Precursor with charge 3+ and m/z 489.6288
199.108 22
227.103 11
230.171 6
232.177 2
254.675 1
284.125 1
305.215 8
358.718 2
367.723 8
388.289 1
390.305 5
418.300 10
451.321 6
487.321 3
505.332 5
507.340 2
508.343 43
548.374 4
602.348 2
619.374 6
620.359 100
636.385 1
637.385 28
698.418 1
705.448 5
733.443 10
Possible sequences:
1) (tmtpro)-LSDIPEGK(tmtpro), probability 0.99
Mass error: +0.6 ppm; Share of listed intensity explained: 94%; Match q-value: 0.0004; From protein: Cytochrome b-c1 complex subunit Rieske, mitochondrial (Uqcrfs1, Q9CR68); Location: 156-163; Taxon: Mus musculus; Precursor neutral mass: 1465.865 Da; Residues whose order the peaks leave open: none
Interpreted peaks:
ion	m/z
b3+	620.36
y2+	508.34
y3+	637.39
internal PE-CO	199.11
internal PE	227.10
b4+	733.44
b1+	418.30
y4++	367.72
intact tag	305.22
y1+	451.32
y3-H2O+	619.37
a4+	705.45
b2+	505.33
a1+	390.31
b2-H2O+	487.32
b3-H2O+	602.35
y4-H2O++	358.72
internal PEG	284.13
y2++	254.68

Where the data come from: The origin of the sample is Mus musculus. The study asks whether chronic fluoxetine treatment in young adulthood changes the synaptic proteome of the cerebral cortex in the Ts65Dn Down syndrome mouse model compared with euploid littermates. Male trisomic and euploid mice received fluoxetine or water from 28 to 88 days of age (4 per group), and synaptic fractions were compared by multiplexed quantitative proteomics. The peptides come from proteins digested with trypsin. The experiment used Orbitrap Fusion as its mass spectrometer.